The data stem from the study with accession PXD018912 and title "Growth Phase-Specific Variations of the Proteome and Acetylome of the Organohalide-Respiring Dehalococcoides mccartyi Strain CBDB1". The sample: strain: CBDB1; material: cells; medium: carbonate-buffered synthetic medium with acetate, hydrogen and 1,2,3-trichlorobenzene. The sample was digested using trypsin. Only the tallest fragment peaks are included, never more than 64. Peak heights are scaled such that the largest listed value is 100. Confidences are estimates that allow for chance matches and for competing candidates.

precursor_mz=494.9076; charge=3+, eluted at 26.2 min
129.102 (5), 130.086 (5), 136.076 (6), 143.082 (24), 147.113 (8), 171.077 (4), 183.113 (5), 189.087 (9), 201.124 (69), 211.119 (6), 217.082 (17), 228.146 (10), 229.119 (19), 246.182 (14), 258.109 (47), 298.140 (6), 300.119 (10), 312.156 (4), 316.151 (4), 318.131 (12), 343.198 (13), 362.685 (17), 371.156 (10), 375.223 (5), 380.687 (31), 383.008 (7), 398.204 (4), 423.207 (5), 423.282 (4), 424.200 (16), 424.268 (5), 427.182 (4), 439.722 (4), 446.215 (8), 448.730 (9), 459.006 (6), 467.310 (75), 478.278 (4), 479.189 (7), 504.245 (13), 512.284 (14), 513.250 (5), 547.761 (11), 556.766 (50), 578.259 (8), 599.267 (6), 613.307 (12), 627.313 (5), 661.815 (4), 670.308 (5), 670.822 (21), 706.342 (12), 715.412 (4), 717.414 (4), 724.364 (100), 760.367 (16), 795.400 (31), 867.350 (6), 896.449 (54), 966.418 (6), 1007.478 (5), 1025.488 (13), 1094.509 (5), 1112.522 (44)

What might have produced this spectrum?
1. AADISETAPDHEVK (99%)

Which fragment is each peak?
y1 at 147.11 | y2 at 246.18 | y3 at 375.22 | y4 at 512.28 | y5 at 627.31 | y6 at 724.36 | y6++ at 362.69 | y7 at 795.40 | y7++ at 398.20 | y8 at 896.45 | y8++ at 448.73 | y9 at 1025.49 | y9++ at 513.25 | y10 at 1112.52 | y10++ at 556.77 | y11++ at 613.31 | y12++ at 670.82 | y13++ at 706.34 | b2 at 143.08 | b3 at 258.11 | y1-H2O at 129.10 | y1-NH3 at 130.09 | y8-H2O++ at 439.72 | y9-H2O at 1007.48 | y9-H2O++ at 504.25 | y10-H2O at 1094.51 | y10-H2O++ at 547.76 | y12-H2O++ at 661.82 | b7-H2O at 670.31 | internal IS-H2O at 183.11 | internal SE-CO at 189.09 | internal IS at 201.12 | internal SE at 217.08 | internal DI at 229.12 | internal DIS-H2O at 298.14 | internal SET-H2O at 300.12 | internal DIS at 316.15 | internal SET at 318.13 | internal PDHE at 479.19 | internal PDHEV at 578.26

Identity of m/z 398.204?
The signal at m/z 398.204 corresponds to y7++, namely the last 7 residues (APDHEVK), charge 2+.

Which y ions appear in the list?
y1, y2, y3, y4, y5, y6, y7, y8, y9, y10, y11, y12 and y13.

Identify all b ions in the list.
b2 and b3.

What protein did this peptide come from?
GTPase Obg (obg, Q3ZW89), residues 332 to 345.